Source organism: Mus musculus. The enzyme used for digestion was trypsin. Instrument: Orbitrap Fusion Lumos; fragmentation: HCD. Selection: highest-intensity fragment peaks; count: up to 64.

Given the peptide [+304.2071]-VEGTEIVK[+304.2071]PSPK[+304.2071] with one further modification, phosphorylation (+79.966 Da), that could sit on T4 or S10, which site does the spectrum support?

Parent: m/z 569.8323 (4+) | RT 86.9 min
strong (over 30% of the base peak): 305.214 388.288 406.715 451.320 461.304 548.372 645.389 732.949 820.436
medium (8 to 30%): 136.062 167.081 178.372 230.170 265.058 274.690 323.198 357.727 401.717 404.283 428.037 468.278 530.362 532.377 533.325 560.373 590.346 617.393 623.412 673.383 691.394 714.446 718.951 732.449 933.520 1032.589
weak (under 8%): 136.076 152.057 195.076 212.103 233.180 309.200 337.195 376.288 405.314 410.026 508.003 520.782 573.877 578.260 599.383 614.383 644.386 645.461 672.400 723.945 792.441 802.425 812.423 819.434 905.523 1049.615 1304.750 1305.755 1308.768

The site is S10, and the peptide is written [+304.2071]-VEGTEIVK[+304.2071]PS[+79.9663]PK[+304.2071]. Checked against y4++ at 406.715, b8++ at 732.949 and b5+ at 820.436: S10 fits, no fit for T4.

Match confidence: very high, 99%
Peaks accounted for: 265.058 = internal-PS[+79.9663]; 274.690 = y2++; 305.214 = tag ion; 309.200 = y3-H3PO4++; 357.727 = y4-H3PO4++; 376.288 = a1+; 404.283 = b1+; 406.715 = y4++; 451.320 = y1+; 530.362 = y2-H2O+; 532.377 = internal-VK[+304.2071]; 533.325 = b2+; 548.372 = y2+; 573.877 = y5-H3PO4++; 590.346 = b3+; 617.393 = y3-H3PO4+; 623.412 = y6-H3PO4++; 645.461 = internal-IVK[+304.2071]; 672.400 = y6++; 673.383 = b4-H2O+; 691.394 = b4+; 714.446 = y4-H3PO4+; 723.945 = b8-H2O++; 732.949 = b8++; 792.441 = a5+; 802.425 = b5-H2O+; 812.423 = y4+; 820.436 = b5+; 905.523 = a6+; 933.520 = b6+; 1032.589 = b7+